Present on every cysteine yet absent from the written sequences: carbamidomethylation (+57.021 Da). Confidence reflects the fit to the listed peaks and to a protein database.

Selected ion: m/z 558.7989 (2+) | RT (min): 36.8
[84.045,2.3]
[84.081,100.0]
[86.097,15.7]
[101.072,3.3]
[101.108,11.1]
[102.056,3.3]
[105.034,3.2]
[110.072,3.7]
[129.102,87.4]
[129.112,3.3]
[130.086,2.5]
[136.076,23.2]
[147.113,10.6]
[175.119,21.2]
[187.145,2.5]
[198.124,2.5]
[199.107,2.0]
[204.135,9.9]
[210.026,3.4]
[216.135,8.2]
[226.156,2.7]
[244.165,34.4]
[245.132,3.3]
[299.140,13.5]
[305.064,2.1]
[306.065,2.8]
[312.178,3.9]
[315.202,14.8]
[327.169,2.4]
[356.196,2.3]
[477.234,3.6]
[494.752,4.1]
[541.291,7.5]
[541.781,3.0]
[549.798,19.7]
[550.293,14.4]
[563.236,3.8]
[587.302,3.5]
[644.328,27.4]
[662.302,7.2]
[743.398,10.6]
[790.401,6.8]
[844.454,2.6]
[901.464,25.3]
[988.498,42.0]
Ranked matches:
- KSGTVGFQHR: almost certain, 99%
Modified residues: none; Calculated mass: 1115.5836 Da; Precursor mass error: -0.3 ppm; Share of listed intensity explained: 50%; Bonds covered: 7 of 9; Taxon: Drosophila melanogaster
Fragment annotation:
[84.045,2.3] (imm. Q-NH3)
[84.081,100.0] (imm. K-NH3)
[86.097,15.7] (?)
[101.072,3.3] (imm. Q)
[101.108,11.1] (a1)
[102.056,3.3] (?)
[105.034,3.2] (?)
[110.072,3.7] (imm. H)
[129.102,87.4] (?)
[129.112,3.3] (?)
[130.086,2.5] (?)
[136.076,23.2] (?)
[147.113,10.6] (?)
[175.119,21.2] (y1)
[187.145,2.5] (?)
[198.124,2.5] (b2-H2O)
[199.107,2.0] (b2-NH3)
[204.135,9.9] (?)
[210.026,3.4] (?)
[216.135,8.2] (b2)
[226.156,2.7] (?)
[244.165,34.4] (?)
[245.132,3.3] (?)
[299.140,13.5] (?)
[305.064,2.1] (?)
[306.065,2.8] (?)
[312.178,3.9] (y2)
[315.202,14.8] (?)
[327.169,2.4] (?)
[356.196,2.3] (b4-H2O)
[477.234,3.6] (?)
[494.752,4.1] (y9²⁺)
[541.291,7.5] (?)
[541.781,3.0] (?)
[549.798,19.7] (parent-H2O²⁺)
[550.293,14.4] (?)
[563.236,3.8] (?)
[587.302,3.5] (y4)
[644.328,27.4] (y5)
[662.302,7.2] (?)
[743.398,10.6] (y6)
[790.401,6.8] (?)
[844.454,2.6] (?)
[901.464,25.3] (y8)
[988.498,42.0] (y9)

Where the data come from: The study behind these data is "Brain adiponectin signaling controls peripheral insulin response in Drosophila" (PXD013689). The sample originates from Drosophila melanogaster. Conditions of this sample: material: whole larvae lysate; extract: anti-Myc immunoprecipitation. Protein digestion was performed with trypsin. The instrument used was Q Exactive.